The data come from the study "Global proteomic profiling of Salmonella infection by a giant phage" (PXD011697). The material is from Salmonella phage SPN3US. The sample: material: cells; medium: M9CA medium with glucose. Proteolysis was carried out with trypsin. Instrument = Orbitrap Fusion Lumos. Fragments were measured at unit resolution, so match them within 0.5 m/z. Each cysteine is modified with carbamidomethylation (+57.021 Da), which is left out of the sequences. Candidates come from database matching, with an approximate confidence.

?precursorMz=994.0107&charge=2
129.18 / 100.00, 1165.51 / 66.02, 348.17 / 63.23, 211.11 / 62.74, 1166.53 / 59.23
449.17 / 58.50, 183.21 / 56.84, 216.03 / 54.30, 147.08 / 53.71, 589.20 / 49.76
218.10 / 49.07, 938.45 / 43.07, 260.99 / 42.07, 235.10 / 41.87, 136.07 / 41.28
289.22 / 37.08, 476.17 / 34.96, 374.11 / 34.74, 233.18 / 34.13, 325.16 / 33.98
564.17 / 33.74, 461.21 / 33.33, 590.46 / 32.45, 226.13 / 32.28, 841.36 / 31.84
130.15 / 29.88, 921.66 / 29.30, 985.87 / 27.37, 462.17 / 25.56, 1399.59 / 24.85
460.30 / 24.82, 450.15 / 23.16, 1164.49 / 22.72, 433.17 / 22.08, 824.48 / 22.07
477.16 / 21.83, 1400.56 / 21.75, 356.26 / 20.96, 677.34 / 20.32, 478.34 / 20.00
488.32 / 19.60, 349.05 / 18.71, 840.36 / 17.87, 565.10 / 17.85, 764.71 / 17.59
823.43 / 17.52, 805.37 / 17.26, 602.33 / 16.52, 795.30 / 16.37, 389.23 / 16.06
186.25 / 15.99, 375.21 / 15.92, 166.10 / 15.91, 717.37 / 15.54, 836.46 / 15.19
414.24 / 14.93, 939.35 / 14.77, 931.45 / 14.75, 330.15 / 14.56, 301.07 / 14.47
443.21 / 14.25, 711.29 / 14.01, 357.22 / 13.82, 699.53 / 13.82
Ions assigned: 147.08 is y1, 218.10 is y2, 289.22 is y3, 449.17 is y4, 564.17 is y5, 677.34 is y6, 840.36 is y7, 1164.49 is y10, 211.11 is b2, 374.11 is b3, 461.21 is b4, 589.20 is b5, 823.43 is b7, 356.26 is b3-H2O, 443.21 is b4-H2O, 805.37 is b7-H2O, 183.21 is a2, 433.17 is a4, 136.07 is Imm-Y, 450.15 is y4 13C
Likeliest peptide: LPYSKPHPQVYLDCAAK, 99%
Modifications: only the fixed ones
Precursor mass error: +1.8 ppm
Matched intensity: 36%
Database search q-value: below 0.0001